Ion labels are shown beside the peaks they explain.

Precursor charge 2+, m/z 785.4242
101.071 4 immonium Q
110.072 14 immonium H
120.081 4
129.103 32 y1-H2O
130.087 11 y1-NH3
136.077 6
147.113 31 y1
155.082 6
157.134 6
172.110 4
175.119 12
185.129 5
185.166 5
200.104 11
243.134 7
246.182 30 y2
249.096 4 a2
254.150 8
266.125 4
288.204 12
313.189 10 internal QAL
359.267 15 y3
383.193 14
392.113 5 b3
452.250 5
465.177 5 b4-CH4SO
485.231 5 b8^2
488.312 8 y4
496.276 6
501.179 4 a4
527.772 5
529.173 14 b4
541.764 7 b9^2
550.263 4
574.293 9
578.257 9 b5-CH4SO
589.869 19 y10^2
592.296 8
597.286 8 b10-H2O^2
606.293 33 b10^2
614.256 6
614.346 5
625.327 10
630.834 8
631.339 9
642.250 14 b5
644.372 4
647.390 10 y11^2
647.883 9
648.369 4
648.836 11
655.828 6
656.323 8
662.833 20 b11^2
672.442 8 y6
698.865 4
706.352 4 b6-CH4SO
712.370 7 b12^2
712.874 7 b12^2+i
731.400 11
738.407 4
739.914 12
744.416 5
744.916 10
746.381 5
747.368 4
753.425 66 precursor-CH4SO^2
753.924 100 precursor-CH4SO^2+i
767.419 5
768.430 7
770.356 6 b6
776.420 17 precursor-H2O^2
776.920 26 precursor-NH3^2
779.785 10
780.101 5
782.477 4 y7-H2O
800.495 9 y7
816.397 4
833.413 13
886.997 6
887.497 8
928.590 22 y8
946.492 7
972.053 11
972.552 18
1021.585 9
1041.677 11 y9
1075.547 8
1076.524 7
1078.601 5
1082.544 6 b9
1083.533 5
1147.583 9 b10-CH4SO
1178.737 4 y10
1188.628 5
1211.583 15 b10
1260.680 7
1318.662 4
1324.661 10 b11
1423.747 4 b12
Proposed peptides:
1. M[Oxidation]EDHLKQALEIVK (99%)
Formula: C68H116N18O22S
Calculated mass: 1568.8232 Da
Intensity explained: 61%
Backbone bonds with an ion: 11 of 12
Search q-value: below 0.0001
From protein: Transcriptional regulator, putative (DVU_3080, Q726M6)
Residues: 1-13
Measured neutral mass: 1568.834 Da
Stretches of unproven order: M1-E2

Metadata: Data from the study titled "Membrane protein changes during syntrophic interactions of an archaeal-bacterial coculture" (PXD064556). Species in the dataset: Nitratidesulfovibrio vulgaris str. Hildenborough and Methanococcus maripaludis S2. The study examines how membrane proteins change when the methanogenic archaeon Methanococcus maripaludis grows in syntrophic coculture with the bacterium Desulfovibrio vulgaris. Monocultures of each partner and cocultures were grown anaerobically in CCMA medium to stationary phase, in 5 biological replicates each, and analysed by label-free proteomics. Experimental condition: material: whole cells; medium: CCMA medium, anaerobic, 37 °C; time: stationary phase. The protease here was trypsin. Data were collected with HCD fragmentation on Orbitrap Exploris 480.